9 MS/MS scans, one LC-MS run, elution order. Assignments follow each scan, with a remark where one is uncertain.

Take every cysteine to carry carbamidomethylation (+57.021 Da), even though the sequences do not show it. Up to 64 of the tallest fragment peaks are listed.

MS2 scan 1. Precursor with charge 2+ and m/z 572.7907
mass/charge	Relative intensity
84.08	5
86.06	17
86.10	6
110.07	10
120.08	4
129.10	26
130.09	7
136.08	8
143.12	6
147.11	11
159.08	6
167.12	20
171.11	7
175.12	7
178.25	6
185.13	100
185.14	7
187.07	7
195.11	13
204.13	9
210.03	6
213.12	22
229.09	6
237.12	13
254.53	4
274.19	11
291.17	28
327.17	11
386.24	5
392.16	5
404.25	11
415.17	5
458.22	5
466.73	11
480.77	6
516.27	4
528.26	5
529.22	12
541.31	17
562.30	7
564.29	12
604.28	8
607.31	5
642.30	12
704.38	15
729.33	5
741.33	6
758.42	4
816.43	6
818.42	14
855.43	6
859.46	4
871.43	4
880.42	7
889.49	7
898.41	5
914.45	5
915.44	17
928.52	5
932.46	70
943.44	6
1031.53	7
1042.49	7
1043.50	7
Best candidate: [Acetyl]-AVNNYHISGK
Certainty: fairly confident, 85%
Calculated mass: 1143.5673 Da
Error: -0.4 ppm
Matched intensity: 69%
Cleavages seen: 9 of 9
What each peak is: 147.11 = y1, 204.13 = y2, 291.17 = y3, 404.25 = y4, 541.31 = y5, 704.38 = y6, 818.42 = y7, 932.46 = y8, 466.73 = y8++, 1031.53 = y9, 516.27 = y9++, 213.12 = b2, 327.17 = b3, 604.28 = b5, 741.33 = b6, 129.10 = y1-H2O, 130.09 = y1-NH3, 386.24 = y4-H2O, 914.45 = y8-H2O, 915.44 = y8-NH3, 458.22 = y8-NH3++, 195.11 = b2-H2O, 86.06 = a1, 185.13 = a2, 229.09 = int NN, 392.16 = int NNY, 415.17 = int NYH, 528.26 = int NYHI, 529.22 = int NNYH, 84.08 = Imm-K-NH3, 86.10 = Imm-L/I, 110.07 = Imm-H, 136.08 = Imm-Y

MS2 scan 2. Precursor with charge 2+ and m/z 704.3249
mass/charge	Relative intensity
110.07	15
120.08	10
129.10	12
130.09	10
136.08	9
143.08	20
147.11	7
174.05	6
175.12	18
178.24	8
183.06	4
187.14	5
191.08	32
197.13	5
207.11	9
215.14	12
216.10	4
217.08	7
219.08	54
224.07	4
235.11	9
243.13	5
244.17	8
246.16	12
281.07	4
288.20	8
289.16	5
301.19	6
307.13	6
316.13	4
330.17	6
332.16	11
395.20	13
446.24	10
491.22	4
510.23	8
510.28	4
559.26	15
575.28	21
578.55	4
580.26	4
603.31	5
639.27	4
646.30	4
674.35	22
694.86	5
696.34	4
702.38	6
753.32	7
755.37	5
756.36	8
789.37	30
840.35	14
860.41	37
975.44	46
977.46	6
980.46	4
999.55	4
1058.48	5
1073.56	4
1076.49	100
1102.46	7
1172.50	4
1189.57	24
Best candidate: SMITDADVEAEAR
Certainty: confident, 99%
Calculated mass: 1406.6348 Da
Error: +0.3 ppm
Matched intensity: 59%
Cleavages seen: 10 of 12
What each peak is: 175.12 = y1, 246.16 = y2, 446.24 = y4, 575.28 = y5, 674.35 = y6, 789.37 = y7, 860.41 = y8, 975.44 = y9, 1076.49 = y10, 1189.57 = y11, 219.08 = b2, 332.16 = b3, 1058.48 = y10-H2O, 191.08 = a2, 187.14 = int IT-CO, 197.13 = int IT-H2O, 215.14 = int IT, 217.08 = int TD, 330.17 = int ITD

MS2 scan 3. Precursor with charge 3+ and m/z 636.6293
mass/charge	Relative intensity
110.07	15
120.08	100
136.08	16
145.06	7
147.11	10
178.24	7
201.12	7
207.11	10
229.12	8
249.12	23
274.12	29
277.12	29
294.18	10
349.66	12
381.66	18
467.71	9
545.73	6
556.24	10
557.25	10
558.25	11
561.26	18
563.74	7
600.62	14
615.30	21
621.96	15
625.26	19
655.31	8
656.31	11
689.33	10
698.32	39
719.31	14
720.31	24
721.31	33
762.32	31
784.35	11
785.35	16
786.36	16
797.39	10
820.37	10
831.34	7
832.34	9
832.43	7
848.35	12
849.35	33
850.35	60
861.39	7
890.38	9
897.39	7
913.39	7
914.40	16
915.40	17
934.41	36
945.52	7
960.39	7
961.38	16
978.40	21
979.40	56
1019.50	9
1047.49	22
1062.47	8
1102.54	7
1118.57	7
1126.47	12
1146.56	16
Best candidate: [Delta:H(2)C(2)]-TREEFMNLVHSDTM[Oxidation]R
Certainty: doubtful, 35%
What each peak is: 625.26 = y5, 762.32 = y6, 381.66 = y6++, 861.39 = y7, 207.11 = b3++, 689.33 = b5, 820.37 = b6, 934.41 = b7, 467.71 = b7++, 1047.49 = b8, 1146.56 = b9, 561.26 = y5-CH4SO, 698.32 = y6-CH4SO, 349.66 = y6-CH4SO++, 797.39 = y7-CH4SO, 785.35 = b13-NH3++, 1019.50 = a8, 1118.57 = a9, 615.30 = parent-CH4SO+++, 110.07 = Imm-H, 120.08 = Imm-F

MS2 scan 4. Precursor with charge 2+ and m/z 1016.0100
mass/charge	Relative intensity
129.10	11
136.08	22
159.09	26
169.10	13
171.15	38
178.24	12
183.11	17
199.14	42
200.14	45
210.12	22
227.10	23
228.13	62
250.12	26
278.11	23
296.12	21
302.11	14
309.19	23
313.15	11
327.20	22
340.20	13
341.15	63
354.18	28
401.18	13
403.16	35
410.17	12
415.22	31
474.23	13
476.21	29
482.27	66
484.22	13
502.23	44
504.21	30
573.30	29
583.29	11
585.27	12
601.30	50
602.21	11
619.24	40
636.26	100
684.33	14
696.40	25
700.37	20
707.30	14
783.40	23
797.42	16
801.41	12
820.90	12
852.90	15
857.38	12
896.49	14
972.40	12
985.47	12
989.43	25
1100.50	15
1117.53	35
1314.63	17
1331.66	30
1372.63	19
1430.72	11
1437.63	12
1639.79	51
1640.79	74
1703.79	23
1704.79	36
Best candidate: VVTDWVTIKPNAAPENYN
Certainty: confident, 99%
Calculated mass: 2030.0109 Da
Error: -2.7 ppm
Matched intensity: 53%
Cleavages seen: 11 of 17
What each peak is: 296.12 = y2, 410.17 = y3, 636.26 = y5, 707.30 = y6, 989.43 = y9, 1117.53 = y10, 1331.66 = y12, 1430.72 = y13, 199.14 = b2, 415.22 = b4, 601.30 = b5, 700.37 = b6, 801.41 = b7, 278.11 = y2-H2O, 619.24 = y5-NH3, 972.40 = y9-NH3, 1100.50 = y10-NH3, 1314.63 = y12-NH3, 583.29 = b5-H2O, 783.40 = b7-H2O, 896.49 = b8-H2O, 171.15 = a2, 573.30 = a5, 341.15 = int PEN, 354.18 = int PNAA, 401.18 = int DWV, 403.16 = int TDW, 502.23 = int VTDW, 504.21 = int PENY, 136.08 = Imm-Y, 159.09 = Imm-W

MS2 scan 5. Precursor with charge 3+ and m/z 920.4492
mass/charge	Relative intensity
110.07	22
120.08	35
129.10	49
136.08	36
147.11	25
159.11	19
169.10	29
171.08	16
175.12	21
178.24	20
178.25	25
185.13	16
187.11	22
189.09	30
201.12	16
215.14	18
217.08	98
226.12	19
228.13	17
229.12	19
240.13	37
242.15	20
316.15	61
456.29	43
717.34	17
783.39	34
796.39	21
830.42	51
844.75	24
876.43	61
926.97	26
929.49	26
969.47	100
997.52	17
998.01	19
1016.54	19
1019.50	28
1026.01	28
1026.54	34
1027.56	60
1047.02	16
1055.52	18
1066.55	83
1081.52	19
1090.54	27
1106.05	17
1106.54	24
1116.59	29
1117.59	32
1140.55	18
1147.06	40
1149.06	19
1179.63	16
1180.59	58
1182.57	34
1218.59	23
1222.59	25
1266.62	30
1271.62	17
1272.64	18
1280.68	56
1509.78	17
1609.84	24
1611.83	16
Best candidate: SEVFSTAADNQTEVTIHVLQGERPM
Certainty: fairly confident, 90%
Calculated mass: 2758.3232 Da
Error: +0.9 ppm
Matched intensity: 31%
Cleavages seen: 11 of 24
What each peak is: 717.34 = y6, 830.42 = y7, 929.49 = y8, 1066.55 = y9, 1179.63 = y10, 1280.68 = y11, 1609.84 = y14, 1019.50 = y18++, 1149.06 = y21++, 1222.59 = y22++, 217.08 = b2, 316.15 = b3, 1140.55 = y21-NH3++, 189.09 = a2, 110.07 = Imm-H, 120.08 = Imm-F

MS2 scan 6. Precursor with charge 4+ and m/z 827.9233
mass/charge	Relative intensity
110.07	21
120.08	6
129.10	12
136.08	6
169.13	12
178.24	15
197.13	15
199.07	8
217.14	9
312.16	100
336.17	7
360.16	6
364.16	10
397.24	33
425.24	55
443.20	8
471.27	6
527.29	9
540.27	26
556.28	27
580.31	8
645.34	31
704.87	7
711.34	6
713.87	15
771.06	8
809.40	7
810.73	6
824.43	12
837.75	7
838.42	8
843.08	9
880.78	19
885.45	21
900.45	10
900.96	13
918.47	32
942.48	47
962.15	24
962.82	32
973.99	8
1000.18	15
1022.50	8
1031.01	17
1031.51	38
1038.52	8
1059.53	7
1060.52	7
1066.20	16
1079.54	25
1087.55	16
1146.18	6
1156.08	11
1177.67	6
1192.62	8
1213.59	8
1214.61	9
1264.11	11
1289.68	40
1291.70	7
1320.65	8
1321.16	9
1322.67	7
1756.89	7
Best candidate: [Delta:H(2)C(2)]-IGDLMIITDHINFFPEHPLHGPNFPTGPR
Certainty: fairly confident, 85%
Calculated mass: 3307.6601 Da
Error: +1.2 ppm
Matched intensity: 75%
Cleavages seen: 19 of 28
What each peak is: 527.29 = y5, 885.45 = y8, 942.48 = y9, 1079.54 = y10, 540.27 = y10++, 1192.62 = y11, 1289.68 = y12, 645.34 = y12++, 713.87 = y13++, 900.45 = y16++, 973.99 = y17++, 1031.01 = y18++, 1087.55 = y19++, 1156.08 = y20++, 771.06 = y20+++, 1213.59 = y21++, 809.40 = y21+++, 1264.11 = y22++, 843.08 = y22+++, 1320.65 = y23++, 880.78 = y23+++, 918.47 = y24+++, 962.15 = y25+++, 197.13 = b2, 312.16 = b3, 425.24 = b4, 556.28 = b5, 704.87 = y13-H2O++, 1022.50 = y18-NH3++, 169.13 = a2, 397.24 = a4, 360.16 = int DLM, 364.16 = int PEH, 110.07 = Imm-H, 120.08 = Imm-F, 900.96 = y16++ M+1, 1031.51 = y18++ M+1

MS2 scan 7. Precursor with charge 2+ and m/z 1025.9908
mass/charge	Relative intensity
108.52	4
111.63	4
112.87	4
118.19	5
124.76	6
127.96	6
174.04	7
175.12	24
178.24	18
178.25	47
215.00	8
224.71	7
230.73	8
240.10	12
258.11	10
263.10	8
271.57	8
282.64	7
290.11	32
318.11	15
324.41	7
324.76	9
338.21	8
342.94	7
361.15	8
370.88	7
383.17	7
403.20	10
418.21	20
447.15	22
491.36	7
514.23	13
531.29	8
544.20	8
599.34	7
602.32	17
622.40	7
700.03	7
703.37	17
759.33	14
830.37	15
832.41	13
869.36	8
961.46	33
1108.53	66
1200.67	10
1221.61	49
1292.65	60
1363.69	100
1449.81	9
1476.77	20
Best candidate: D[Dehydrated]GYEQIAALFEETAINER
Certainty: fairly confident, 85%
Calculated mass: 2049.9643 Da
Error: +1.3 ppm
Matched intensity: 66%
Cleavages seen: 14 of 17
What each peak is: 175.12 = y1, 418.21 = y3, 531.29 = y4, 602.32 = y5, 703.37 = y6, 832.41 = y7, 961.46 = y8, 1108.53 = y9, 1221.61 = y10, 1292.65 = y11, 1363.69 = y12, 1476.77 = y13, 318.11 = b3, 447.15 = b4, 759.33 = b7, 830.37 = b8, 290.11 = a3, 240.10 = int EQ-H2O, 258.11 = int EQ

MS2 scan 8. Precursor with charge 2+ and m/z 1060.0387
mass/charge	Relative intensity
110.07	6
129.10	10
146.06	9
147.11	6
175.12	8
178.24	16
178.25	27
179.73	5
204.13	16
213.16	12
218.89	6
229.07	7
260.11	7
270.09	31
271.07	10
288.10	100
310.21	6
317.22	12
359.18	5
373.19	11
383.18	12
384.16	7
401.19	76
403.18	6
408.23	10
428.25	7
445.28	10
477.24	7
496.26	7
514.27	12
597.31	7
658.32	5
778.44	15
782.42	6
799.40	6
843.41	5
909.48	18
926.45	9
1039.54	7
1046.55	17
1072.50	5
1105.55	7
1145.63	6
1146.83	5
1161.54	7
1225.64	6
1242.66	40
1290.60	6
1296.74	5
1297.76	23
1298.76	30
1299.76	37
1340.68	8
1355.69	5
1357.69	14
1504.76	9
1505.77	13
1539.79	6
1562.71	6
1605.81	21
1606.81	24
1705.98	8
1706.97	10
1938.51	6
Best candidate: [Acetyl]-MNLITFDPVHMGYIQLGK
Certainty: leaning, 65%
What each peak is: 147.11 = y1, 204.13 = y2, 317.22 = y3, 445.28 = y4, 778.44 = y7, 909.48 = y8, 1046.55 = y9, 1242.66 = y11, 1357.69 = y12, 1504.76 = y13, 1605.81 = y14, 288.10 = b2, 401.19 = b3, 514.27 = b4, 129.10 = y1-H2O, 428.25 = y4-NH3, 1225.64 = y11-NH3, 270.09 = b2-H2O, 271.07 = b2-NH3, 383.18 = b3-H2O, 384.16 = b3-NH3, 496.26 = b4-H2O, 597.31 = b5-H2O, 146.06 = a1, 260.11 = a2, 373.19 = a3, 477.24 = int ITFD, 110.07 = Imm-H, 1505.77 = y13 M+1, 1606.81 = y14 M+1

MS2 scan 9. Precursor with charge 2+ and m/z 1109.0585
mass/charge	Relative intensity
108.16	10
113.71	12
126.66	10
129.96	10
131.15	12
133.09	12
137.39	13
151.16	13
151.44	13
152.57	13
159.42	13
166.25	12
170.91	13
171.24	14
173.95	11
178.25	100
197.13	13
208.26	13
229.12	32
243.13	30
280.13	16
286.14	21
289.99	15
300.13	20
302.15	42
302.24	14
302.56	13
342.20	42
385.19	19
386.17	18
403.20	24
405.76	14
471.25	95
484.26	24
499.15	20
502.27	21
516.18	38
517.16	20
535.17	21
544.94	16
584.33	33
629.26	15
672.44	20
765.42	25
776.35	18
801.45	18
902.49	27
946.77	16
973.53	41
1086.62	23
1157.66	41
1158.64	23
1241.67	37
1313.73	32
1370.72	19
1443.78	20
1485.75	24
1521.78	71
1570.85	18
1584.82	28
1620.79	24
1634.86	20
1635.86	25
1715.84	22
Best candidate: [Delta:H(2)C(2)]-FQTVMVDEPDEIDAISILR
Certainty: doubtful, 20%
Runners-up: [Delta:H(2)C(2)]-FQTVMVDEPDELDAISILR - doubtful, 20%
The I/L forms fit the peaks equally well.
What each peak is, assuming the first: 672.44 = y6, 1241.67 = y11, 1370.72 = y12, 1485.75 = y13, 1584.82 = y14, 1715.84 = y15, 302.15 = b2, 403.20 = b3, 502.27 = b4, 385.19 = b3-H2O, 386.17 = b3-NH3, 484.26 = b4-H2O

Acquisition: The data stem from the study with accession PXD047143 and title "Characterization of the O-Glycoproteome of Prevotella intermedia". Species: Prevotella intermedia ATCC 25611 = DSM 20706. The sample: strain: ATCC 25611. The enzyme used for digestion was trypsin. Acquisition: HCD on Orbitrap Fusion Lumos.